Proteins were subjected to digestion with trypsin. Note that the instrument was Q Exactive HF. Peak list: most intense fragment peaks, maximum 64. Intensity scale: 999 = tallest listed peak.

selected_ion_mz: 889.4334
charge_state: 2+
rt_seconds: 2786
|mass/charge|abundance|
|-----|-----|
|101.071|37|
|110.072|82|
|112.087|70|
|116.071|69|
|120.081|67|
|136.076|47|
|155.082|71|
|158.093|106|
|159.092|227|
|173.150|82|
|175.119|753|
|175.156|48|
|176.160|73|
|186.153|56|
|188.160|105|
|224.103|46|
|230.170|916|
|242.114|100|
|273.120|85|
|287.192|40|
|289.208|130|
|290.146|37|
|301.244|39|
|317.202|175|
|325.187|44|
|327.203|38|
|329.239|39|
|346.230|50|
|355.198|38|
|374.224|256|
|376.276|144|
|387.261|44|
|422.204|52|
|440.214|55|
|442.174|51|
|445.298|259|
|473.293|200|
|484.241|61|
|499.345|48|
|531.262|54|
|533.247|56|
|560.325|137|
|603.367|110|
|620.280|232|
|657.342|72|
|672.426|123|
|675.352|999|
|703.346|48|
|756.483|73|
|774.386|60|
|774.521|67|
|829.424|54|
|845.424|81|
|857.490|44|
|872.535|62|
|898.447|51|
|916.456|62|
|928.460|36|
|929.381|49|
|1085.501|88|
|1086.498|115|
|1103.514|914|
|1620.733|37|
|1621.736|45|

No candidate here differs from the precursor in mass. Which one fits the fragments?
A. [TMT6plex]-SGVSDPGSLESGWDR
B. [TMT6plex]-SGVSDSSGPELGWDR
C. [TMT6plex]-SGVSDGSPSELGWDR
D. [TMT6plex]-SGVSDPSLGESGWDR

(A)

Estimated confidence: 99%
Peak assignments:
175.119: y1
290.146: y2
533.247: y4
620.280: y5
1103.514: y10
317.202: b1
374.224: b2
473.293: b3
560.325: b4
675.352: b5
829.424: b7
916.456: b8
158.093: y1-NH3
273.120: y2-NH3
1085.501: y10-H2O
657.342: b5-H2O
898.447: b8-H2O
289.208: a1
346.230: a2
445.298: a3
155.082: int(PG)
224.103: int(PGS-H2O)
242.114: int(PGS)
355.198: int(PGSL)
484.241: int(PGSLE)
112.087: immonium R-NH3
159.092: immonium W
230.170: cleaved tag
1086.498: y10-H2O M+1